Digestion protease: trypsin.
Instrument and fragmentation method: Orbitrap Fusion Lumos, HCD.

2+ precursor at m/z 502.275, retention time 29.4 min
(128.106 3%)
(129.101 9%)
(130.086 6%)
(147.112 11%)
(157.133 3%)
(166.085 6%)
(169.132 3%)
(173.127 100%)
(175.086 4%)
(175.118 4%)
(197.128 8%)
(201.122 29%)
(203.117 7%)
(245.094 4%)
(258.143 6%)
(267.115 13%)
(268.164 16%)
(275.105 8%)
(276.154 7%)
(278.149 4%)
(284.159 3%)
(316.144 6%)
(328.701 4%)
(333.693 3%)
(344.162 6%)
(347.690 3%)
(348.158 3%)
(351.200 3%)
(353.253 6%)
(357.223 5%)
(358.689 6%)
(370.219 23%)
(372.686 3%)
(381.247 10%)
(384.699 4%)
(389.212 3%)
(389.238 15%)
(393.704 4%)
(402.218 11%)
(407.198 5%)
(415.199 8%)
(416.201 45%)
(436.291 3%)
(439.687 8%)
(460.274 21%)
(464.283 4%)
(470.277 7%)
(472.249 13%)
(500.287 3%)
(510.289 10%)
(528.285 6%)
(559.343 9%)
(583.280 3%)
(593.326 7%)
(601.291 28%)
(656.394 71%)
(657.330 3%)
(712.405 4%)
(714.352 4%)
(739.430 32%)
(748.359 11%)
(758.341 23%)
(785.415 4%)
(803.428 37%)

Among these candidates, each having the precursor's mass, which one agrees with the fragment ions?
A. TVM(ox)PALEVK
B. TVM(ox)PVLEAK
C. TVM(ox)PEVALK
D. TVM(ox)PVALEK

Option D.

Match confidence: confident
Fragment matches: 129.101 [y1-H2O], 130.086 [y1-NH3], 147.112 [y1], 169.132 [int(PV-CO)], 173.127 [a2], 197.128 [int(PV)], 201.122 [b2], 245.094 [int(M(ox)P)], 258.143 [y2-H2O], 268.164 [int(PVA)], 276.154 [y2], 284.159 [b3-CH4SO], 328.701 [y6++], 344.162 [int(VM(ox)P)], 348.158 [b3], 370.219 [y7-CH4SO++], 381.247 [int(PVAL)], 389.238 [y3], 393.704 [y7-NH3++], 402.218 [y7++], 415.199 [int(M(ox)PVA)], 460.274 [y4], 470.277 [prec-CH4SO++], 510.289 [int(PVALE)], 559.343 [y5], 656.394 [y6], 739.430 [y7-CH4SO], 785.415 [y7-H2O], 803.428 [y7]